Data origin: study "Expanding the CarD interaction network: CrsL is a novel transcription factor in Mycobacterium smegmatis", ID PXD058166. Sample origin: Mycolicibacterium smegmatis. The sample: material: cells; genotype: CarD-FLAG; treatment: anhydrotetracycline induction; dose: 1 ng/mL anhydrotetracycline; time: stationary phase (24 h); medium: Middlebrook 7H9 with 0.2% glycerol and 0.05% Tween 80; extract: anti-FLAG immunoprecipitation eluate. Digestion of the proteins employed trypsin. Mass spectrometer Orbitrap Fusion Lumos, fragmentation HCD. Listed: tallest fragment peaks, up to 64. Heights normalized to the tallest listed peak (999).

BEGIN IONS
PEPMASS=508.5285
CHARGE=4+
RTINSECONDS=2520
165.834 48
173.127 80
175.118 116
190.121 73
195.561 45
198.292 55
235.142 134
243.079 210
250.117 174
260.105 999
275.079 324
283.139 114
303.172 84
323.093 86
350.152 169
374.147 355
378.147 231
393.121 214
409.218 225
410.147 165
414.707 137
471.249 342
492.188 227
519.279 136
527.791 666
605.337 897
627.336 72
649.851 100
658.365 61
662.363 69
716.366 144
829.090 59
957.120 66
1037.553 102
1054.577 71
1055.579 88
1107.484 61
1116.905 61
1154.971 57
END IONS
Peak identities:
175.118: y1 +R
409.218: y3 +SF
605.337: y5 +PV
303.172: y5^2
414.707: b7^2
471.249: b8^2 +L
1054.577: b9 +L
527.791: b9^2
649.851: b11^2 +PF
716.366: y6-17
662.363: y11-17^2
1037.553: b9-17
519.279: b9-17^2
1055.579: b9 M+1
Candidate peptides:
#1 QLQHSPHLLPFQPVSFR [90%]
Molecular formula: C95H143N27O23; Theoretical neutral mass: 2030.0850 Da; Error: -0.1 ppm; Backbone bonds with an ion: 7 of 16; Observed mass: 2030.085 Da; Stretches of unproven order: Q1-H7, P10-F11, P13-V14, S15-F16